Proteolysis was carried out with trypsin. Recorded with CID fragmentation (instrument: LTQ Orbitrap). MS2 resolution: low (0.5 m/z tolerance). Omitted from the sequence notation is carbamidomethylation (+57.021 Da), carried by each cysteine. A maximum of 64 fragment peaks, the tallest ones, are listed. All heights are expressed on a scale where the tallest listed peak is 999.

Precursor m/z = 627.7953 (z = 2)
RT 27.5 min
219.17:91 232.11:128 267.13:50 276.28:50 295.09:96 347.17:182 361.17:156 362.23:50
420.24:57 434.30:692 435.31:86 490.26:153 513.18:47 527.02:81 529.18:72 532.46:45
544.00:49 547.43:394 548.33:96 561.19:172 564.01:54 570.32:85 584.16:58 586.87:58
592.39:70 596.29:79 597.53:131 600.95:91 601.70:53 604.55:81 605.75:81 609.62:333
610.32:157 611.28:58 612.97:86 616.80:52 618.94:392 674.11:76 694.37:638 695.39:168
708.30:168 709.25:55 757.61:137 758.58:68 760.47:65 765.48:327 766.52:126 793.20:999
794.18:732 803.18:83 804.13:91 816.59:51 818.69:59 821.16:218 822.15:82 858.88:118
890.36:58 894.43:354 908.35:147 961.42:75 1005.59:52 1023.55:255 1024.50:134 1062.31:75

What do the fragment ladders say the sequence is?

With a charge of 2+, the precursor at m/z 627.7953 amounts to 1253.576 Da as a neutral molecule.

Start at 19.018 (water plus a proton) and follow the y series from the C-terminus:
y2 276.28: +257.26 = a gap that may be A + W, or C(+57.02) + P, or E + K/Q, or R + T (this step gives no order)
y3 347.17: +70.89 = A
y4 434.30: +87.13 = S
y5 547.43: +113.13 = L/I
y6 694.37: +146.94 = F
y7 765.48: +71.11 = A
y8 894.43: +128.95 = E
y9 1023.55: +129.12 = E
Going from the last y ion to the whole peptide (MH+): 231.03 = a gap that may be A + C(+57.02) (this step gives no order)

The b series is read from the N-terminus and starts from a proton (1.007):
b2 232.11: +231.10 = a gap that may be A + C(+57.02) (this step gives no order)
b3 361.17: +129.06 = E
b4 490.26: +129.09 = E
b5 561.19: +70.93 = A
b6 708.30: +147.11 = F
b8 908.35: +200.05 = a gap that may be A + E, or L/I + S, or T + V (this step gives no order)
What remains between the final b ion and the whole peptide (MH+, less water)? 328.22 = residues not identified by this step

Together the steps give [gap 231.10]EEAFLSA[gap 257.26], with each open stretch written as its mass. Each L may be isoleucine.

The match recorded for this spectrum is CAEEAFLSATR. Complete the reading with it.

- C[Carbamidomethyl]A: calculated 231.068, observed 231.10
- TR: calculated 257.149, observed 257.26
Its calculated mass is 1253.571 Da, and the precursor gives 1253.576.

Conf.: very high
Fragment matches:
ion	m/z
b2	232.11
y2	276.28
y3	347.17
b3	361.17
b3 iso1	362.23
y4	434.30
y4 iso1	435.31
b4	490.26
y5	547.43
y5 iso1	548.33
b5	561.19
p-H2O(2+)	618.94
y6	694.37
y6 iso1	695.39
b6	708.30
b6 iso1	709.25
y7	765.48
y7 iso1	766.52
b8-H2O	890.36
y8	894.43
b8	908.35
b9-H2O	961.42
y9-H2O	1005.59
y9	1023.55
y9 iso1	1024.50